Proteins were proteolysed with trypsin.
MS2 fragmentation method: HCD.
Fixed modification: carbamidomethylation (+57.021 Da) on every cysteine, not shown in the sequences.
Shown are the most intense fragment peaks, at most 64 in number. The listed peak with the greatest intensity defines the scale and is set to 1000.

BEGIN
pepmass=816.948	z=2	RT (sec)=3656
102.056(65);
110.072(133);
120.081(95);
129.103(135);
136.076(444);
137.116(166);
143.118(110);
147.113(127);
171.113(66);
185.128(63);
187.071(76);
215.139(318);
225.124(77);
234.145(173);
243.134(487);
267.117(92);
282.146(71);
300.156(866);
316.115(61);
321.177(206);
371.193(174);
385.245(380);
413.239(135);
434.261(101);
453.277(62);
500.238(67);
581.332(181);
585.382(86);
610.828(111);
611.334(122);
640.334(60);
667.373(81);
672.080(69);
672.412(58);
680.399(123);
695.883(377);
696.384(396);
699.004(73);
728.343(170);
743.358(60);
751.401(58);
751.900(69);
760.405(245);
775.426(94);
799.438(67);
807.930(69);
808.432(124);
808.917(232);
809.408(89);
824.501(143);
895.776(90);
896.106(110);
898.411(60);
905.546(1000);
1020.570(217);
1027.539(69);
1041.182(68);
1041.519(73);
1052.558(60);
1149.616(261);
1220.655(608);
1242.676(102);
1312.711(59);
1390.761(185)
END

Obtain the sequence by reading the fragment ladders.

Precursor neutral mass is 1631.881 Da (m/z 816.948, charge state 2+).

y series, read from the C-terminus, beginning at water plus a proton (19.018):
y1 147.113: +128.095 = K
y2 234.145: +87.032 = S
y3 321.177: +87.032 = S
y4 434.261: +113.084 = L/I
y5 581.332: +147.071 = F
y6 680.399: +99.067 = V
y8 905.546: +225.147 = a gap, perhaps K + P
y9 1020.570: +115.024 = D
y10 1149.616: +129.046 = E
y11 1220.655: +71.039 = A
y13 1390.761: +170.106 = a gap, perhaps A + V, or G + L/I
Remaining mass between the last y ion and MH+: 242.13 = a gap, perhaps E + L/I, or K + N

The b-ion series, read from the N-terminus, with a start of 1.007 (one proton):
b2 243.134: +242.127 = a gap, perhaps E + L/I, or K + N
b3 300.156: +57.022 = G
b4 413.239: +113.083 = L/I
b? 728.343: +315.104 = a gap, perhaps E + W
b? 1052.558: +324.215 = an unread stretch
b? 1312.711: +260.153 = a gap, perhaps F + L/I
MH+ minus water minus the last b ion: 302.17 = an unread stretch

Combined: [242.127 Da]GLAED[225.147 Da]VFLSSK. These steps give only the mass of each gap. Leu and Ile weigh the same, so both are written L.

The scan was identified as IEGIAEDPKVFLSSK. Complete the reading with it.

Gap 242.127 -> IE (242.127)
Gap 225.147 -> PK (225.148)
Calculated mass 1631.877 Da; observed 1631.881 Da.

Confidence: 0.99
Peak assignments:
ion	m/z
y8	905.546
b3	300.156
y11	1220.655
b2	243.134
y13++ isotope	696.384
a4	385.245
y13++	695.883
a2	215.139
y10	1149.616
y14++	760.405
y9	1020.570
y3	321.177
y13	1390.761
y5	581.332
int(EGIA)	371.193
y2	234.145
b7	728.343
y1-H2O	129.103
b4	413.239
y1	147.113
parent-NH3++	808.432
y6	680.399
y11++ isotope	611.334
y11++	610.828
int(GI-CO)	143.118
y4	434.261
imm. F	120.081
y12++	667.373
b2-H2O	225.124
int(EG)	187.071
b3-H2O	282.146
y14-H2O++ isotope	751.900
int(GI)	171.113
imm. E	102.056
int(IA)	185.128
y8++	453.277
int(AED)	316.115
b10	1052.558
b12	1312.711
y14-H2O++	751.401
int(PKVFLS)	672.412